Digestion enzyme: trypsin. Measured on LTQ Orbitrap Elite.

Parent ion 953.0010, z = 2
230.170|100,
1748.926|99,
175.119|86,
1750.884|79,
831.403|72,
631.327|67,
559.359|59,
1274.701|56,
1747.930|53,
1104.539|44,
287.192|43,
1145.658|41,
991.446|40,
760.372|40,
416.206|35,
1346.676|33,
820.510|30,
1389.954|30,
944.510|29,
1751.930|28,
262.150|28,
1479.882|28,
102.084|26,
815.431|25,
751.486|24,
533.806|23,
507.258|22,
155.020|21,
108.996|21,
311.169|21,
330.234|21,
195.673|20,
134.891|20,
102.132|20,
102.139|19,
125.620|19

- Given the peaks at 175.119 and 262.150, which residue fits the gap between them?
  Between the peaks lies a gap of 87.031, matching serine (S), for which the residue mass is 87.032.

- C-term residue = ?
  Arginine, R.

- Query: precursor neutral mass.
  Mass (neutral) 1903.987 Da, computed as (m/z − 1.00728) × 2.

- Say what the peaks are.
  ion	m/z
y1	175.119
tag ion	230.170
y2	262.150
b1	287.192
a2	330.234
y5	559.359
b5	631.327
b6	760.372
b7	831.403
b8	991.446
b9	1104.539
y11	1274.701

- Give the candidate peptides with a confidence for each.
  1) (+229.16)-GAGTDEAC(+57.02)LIEILASR (0.99)